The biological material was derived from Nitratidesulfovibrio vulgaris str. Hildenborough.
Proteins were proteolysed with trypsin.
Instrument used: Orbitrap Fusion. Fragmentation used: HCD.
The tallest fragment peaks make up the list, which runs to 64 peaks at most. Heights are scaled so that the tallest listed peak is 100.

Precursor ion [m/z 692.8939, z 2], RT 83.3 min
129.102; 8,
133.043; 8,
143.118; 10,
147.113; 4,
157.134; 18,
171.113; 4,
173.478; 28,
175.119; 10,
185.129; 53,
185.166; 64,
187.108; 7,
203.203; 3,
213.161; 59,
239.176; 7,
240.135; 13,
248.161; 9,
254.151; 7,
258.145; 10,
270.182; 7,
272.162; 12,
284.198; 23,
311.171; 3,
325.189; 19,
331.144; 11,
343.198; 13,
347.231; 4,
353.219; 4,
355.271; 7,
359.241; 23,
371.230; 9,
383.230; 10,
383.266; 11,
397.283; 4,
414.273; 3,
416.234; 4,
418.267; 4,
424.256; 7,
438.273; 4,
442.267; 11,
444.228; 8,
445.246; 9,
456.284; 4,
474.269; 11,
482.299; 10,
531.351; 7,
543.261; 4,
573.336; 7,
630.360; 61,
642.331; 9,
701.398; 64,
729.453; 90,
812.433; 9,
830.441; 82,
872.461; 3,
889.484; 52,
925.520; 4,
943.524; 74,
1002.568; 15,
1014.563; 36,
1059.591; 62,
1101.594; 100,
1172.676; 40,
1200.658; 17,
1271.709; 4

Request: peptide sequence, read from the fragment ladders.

Precursor record: m/z 692.8939 | charge 2+ | neutral mass 1383.773 Da.

With water plus a proton (19.018) as the starting point, the y ladder from the C-terminus reads:
y1 175.119: +156.101 = R
y3 359.241: +184.122 = a gap that could be A + L/I
y4 474.269: +115.028 = D
y5 573.336: +99.067 = V
y6 630.360: +57.024 = G
y7 701.398: +71.038 = A
y8 830.441: +129.043 = E
y9 943.524: +113.083 = L/I
y10 1014.563: +71.039 = A
y11 1101.594: +87.031 = S
y12 1200.658: +99.064 = V
y13 1271.709: +71.051 = A
The whole peptide (MH+) lies 113.07 above the last y ion, matching L/I

b series (read from the N-terminus; start 1.007, a proton):
b2 185.129: +184.122 = a gap that could be A + L/I
b3 284.198: +99.069 = V
b4 371.230: +87.032 = S
b5 442.267: +71.037 = A

Sequence with mass gaps: LAVSALEAGVD<gap 184.122>R. L = Leu or Ile.

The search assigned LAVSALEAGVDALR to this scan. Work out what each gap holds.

- AL: calculated 184.121, observed 184.122
Peptide mass: 1383.772 Da (calculated).

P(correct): 99%
Annotation: {"internal-AV-CO": 143.118, "a_2": 157.134, "internal-AV": 171.113, "y_1": 175.119, "b_2": 185.129, "internal-VS": 187.108, "internal-AVS-H2O": 240.135, "internal-SAL-H2O": 254.151, "internal-AVS": 258.145, "internal-SAL": 272.162, "b_3": 284.198, "b_4-H2O": 353.219, "y_3": 359.241, "b_4": 371.230, "a_5": 414.273, "b_5-H2O": 424.256, "b_5": 442.267, "y_4": 474.269, "y_5": 573.336, "y_6": 630.360, "y_7": 701.398, "y_8-H2O": 812.433, "y_8": 830.441, "y_9-H2O": 925.520, "y_9": 943.524, "y_10": 1014.563, "y_11": 1101.594, "y_12": 1200.658, "y_13": 1271.709}
Another precursor seems to contribute: LVLGLC[+57.0215]PTLAVTK, charge 2, m/z 692.92; its peaks: y_1 147.113, b_2 213.161, y_2 248.161, y_3 347.231, b_4 383.266, y_4 418.267, y_5 531.351, y_7 729.453, y_8 889.484, y_9 1002.568, y_10 1059.591, y_11 1172.676